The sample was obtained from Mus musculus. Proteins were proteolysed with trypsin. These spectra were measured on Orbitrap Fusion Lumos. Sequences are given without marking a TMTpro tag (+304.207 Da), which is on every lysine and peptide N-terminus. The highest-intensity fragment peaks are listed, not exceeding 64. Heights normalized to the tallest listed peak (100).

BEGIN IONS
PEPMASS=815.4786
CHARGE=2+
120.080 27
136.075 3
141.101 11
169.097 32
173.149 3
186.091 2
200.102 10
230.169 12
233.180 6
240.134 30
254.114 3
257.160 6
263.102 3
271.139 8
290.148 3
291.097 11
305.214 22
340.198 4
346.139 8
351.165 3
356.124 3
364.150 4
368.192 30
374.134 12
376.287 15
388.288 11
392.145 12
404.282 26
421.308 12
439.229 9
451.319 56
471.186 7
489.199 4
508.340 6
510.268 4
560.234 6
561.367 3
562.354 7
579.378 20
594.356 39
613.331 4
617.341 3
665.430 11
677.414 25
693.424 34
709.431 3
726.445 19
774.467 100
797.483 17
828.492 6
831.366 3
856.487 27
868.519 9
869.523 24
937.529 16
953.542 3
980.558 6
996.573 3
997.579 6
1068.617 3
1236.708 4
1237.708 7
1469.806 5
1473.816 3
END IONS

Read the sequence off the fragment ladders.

The neutral mass calculated from the precursor m/z 815.4786 and charge 2+ is 1628.943 Da.

The y-ion series, read from the C-terminus, with a start of 19.018 (water plus a proton):
y1 451.319: +432.301 = K(+304.21)
y3 677.414: +226.095 = possibly E + P
y4 774.467: +97.053 = P
y5 937.529: +163.062 = Y
From the last y ion to the whole peptide (MH+): 692.42 = an unread stretch

With a proton (1.007) as the starting point, the b ladder from the N-terminus reads:
b1 404.282: +403.275 = V with the terminal +304.21
b2 594.356: +190.074 = W(+3.99)
b3 693.424: +99.068 = V
b4 856.487: +163.063 = Y
b5 953.542: +97.055 = P
Last b -> MH+ - H2O (whole peptide): 658.40 = an unread stretch

These singly charged ions give only part of the sequence: VW(+3.99)VYP<gap 226.095>K.

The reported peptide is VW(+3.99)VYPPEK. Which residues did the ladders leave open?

The gap of 226.095 is PE, calculated 226.095.
The whole peptide comes to 1628.942 Da, against 1628.943 measured.

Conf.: 0.90
Ions assigned:
451.319,y1
677.414,y3
774.467,y4
937.529,y5
404.282,b1
594.356,b2
693.424,b3
856.487,b4
953.542,b5
562.354,y2-H2O
376.287,a1
665.430,a3
828.492,a4
290.148,int W(+3.99)V
136.075,immonium Y
305.214,whole tag